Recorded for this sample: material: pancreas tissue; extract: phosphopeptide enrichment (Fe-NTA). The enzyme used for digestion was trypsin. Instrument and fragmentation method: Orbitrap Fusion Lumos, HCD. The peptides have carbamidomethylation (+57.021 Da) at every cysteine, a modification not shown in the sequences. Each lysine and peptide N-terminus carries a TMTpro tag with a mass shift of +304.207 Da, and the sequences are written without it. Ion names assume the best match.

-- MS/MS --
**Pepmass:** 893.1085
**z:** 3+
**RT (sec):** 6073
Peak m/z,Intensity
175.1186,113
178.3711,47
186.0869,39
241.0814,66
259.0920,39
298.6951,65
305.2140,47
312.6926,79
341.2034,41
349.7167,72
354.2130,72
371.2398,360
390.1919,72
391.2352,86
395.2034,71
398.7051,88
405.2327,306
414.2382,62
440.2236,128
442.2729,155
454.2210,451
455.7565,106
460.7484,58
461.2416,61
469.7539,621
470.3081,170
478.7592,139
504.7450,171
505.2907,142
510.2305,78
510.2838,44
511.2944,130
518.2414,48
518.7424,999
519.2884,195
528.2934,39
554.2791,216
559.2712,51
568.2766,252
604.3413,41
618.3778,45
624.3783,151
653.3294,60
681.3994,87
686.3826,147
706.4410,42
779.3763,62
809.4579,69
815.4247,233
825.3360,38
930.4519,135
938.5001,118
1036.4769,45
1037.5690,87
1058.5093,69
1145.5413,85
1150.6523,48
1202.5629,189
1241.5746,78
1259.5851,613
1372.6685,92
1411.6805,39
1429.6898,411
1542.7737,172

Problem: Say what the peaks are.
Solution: 175.12 is y1; 186.09 is int GQ; 305.21 is intact tag; 312.69 is b3-H3PO4++; 341.20 is b4-H3PO4++; 354.21 is y3-NH3; 371.24 is y3; 390.19 is b4++; 405.23 is b5-H3PO4++; 442.27 is b1; 454.22 is b5++; 469.75 is b6-H3PO4++; 470.31 is y4; 510.23 is b6-NH3++; 511.29 is b2-H3PO4; 518.74 is b6++; 519.29 is b7-H3PO4++; 559.27 is b7-H2O++; 568.28 is b7++; 604.34 is b9-H3PO4++; 624.38 is b3-H3PO4; 653.33 is b9++; 681.40 is b4-H3PO4; 686.38 is y6; 779.38 is b4; 809.46 is b5-H3PO4; 815.42 is y7; 930.45 is y8; 938.50 is b6-H3PO4; 1036.48 is b6; 1037.57 is b7-H3PO4; 1058.51 is y9; 1145.54 is y10; 1150.65 is b8-H3PO4; 1202.56 is y11; 1241.57 is y12-H2O; 1259.59 is y12; 1372.67 is y13; 1411.68 is y14-H2O; 1429.69 is y14; 1542.77 is y15

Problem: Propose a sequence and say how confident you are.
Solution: HS(ph)LGQEVIGIGGSQDESEVPVR
How sure: 99%
Runners-up: none

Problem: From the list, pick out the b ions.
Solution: b1, b4, b5, b6, b7 and b9.

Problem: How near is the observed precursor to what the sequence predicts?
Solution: Calculation gives m/z 893.1100, hence an error of -1.6 ppm.

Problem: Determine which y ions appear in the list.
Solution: y1, y3, y4, y6, y7, y8, y9, y10, y11, y12, y13, y14 and y15.

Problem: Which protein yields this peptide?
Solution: 182 kDa tankyrase-1-binding protein (Tnks1bp1, P58871), residues 795 to 816.